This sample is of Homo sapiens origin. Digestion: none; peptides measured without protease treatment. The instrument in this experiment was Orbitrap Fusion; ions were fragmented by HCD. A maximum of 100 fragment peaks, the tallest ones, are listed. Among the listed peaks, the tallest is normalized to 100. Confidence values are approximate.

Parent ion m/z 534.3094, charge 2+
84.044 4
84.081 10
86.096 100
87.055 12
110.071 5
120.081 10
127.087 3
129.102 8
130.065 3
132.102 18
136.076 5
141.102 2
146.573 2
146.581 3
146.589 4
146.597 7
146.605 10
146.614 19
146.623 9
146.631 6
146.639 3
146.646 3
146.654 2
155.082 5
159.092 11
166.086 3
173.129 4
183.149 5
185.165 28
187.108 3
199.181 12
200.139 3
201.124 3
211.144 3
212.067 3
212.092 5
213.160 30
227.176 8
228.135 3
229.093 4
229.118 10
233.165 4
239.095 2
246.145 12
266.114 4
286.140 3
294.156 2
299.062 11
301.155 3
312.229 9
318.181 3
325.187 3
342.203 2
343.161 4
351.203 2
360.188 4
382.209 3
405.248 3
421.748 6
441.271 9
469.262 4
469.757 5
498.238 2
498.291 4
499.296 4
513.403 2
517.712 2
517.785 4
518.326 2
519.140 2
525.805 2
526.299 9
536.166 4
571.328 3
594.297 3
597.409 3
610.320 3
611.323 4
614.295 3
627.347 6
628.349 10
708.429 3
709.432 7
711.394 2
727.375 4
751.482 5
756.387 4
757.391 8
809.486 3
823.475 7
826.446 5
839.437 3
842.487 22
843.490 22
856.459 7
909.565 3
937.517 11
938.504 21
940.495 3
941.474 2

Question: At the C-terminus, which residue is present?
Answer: L/I (leucine or isoleucine).

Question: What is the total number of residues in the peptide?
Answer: Peptide length = 10 residues.

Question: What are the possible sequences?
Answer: VLVEGPLNNL
P(correct): 0.99

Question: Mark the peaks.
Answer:
mz,ion
84.044,Imm-E-H2O
86.096,Imm-L/I
87.055,Imm-N
132.102,y1
185.165,a2
213.160,b2
228.135,y2-H2O
229.118,y2-NH3
246.145,y2
286.140,int. VEG
312.229,b3
325.187,int. PLN
342.203,int. LVE
343.161,y3-NH3
360.188,y3
382.209,int. GPLN
441.271,b4
498.291,b5
610.320,y6-NH3
627.347,y6
708.429,b7
756.387,y7

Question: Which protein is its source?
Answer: Regulator of nonsense transcripts 1 (UPF1, Q92900), residues 908 to 917.

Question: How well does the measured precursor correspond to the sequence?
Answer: Using the theoretical m/z of 534.3084, one obtains an error of +1.9 ppm.

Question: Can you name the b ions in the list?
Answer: b2, b3, b4, b5 and b7.